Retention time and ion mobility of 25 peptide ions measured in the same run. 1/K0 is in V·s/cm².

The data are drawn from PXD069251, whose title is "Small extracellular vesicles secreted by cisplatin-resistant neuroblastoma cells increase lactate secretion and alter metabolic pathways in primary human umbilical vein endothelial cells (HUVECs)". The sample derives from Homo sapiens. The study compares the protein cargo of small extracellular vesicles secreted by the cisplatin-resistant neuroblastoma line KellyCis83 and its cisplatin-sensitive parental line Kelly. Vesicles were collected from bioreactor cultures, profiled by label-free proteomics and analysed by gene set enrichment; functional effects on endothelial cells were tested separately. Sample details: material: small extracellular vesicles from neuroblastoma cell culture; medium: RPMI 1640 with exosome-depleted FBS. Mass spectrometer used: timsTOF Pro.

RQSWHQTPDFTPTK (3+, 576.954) RT 15.9 min; 1/K0 = 0.851
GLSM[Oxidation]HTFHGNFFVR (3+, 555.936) RT 24.5 min; 1/K0 = 0.856
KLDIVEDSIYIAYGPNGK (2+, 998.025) RT 39.9 min; 1/K0 = 1.183
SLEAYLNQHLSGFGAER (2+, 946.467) RT 38.3 min; 1/K0 = 1.174
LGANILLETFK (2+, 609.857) RT 45.0 min; 1/K0 = 0.921
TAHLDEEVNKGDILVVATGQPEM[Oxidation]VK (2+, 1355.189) RT 31.2 min; 1/K0 = 1.324
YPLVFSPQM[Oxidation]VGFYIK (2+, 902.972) RT 51.0 min; 1/K0 = 1.148
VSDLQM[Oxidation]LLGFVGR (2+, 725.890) RT 52.1 min; 1/K0 = 0.989
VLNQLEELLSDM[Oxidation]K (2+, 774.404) RT 44.8 min; 1/K0 = 1.045
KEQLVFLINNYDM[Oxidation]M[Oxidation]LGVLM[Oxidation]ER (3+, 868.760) RT 47.8 min; 1/K0 = 0.980
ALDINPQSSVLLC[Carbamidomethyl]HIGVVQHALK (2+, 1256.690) RT 42.1 min; 1/K0 = 1.336
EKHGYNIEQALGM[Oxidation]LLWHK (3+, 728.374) RT 44.3 min; 1/K0 = 0.968
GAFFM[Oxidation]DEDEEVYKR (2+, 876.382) RT 26.5 min; 1/K0 = 1.094
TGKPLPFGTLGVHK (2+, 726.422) RT 22.9 min; 1/K0 = 1.021
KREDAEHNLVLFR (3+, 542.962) RT 19.3 min; 1/K0 = 0.792
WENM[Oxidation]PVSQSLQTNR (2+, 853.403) RT 21.3 min; 1/K0 = 1.051
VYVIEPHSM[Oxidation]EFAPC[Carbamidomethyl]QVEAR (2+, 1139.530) RT 29.7 min; 1/K0 = 1.220
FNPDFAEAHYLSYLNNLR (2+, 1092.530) RT 46.5 min; 1/K0 = 1.225
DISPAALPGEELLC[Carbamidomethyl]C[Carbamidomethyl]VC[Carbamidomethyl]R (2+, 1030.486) RT 49.0 min; 1/K0 = 1.172
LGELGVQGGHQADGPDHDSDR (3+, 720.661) RT 14.0 min; 1/K0 = 0.957
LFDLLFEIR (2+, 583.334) RT 56.6 min; 1/K0 = 0.894
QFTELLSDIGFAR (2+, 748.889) RT 49.8 min; 1/K0 = 1.039
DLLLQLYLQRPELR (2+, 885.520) RT 48.1 min; 1/K0 = 1.154
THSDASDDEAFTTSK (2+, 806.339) RT 11.3 min; 1/K0 = 1.016
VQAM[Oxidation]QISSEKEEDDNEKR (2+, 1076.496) RT 9.6 min; 1/K0 = 1.151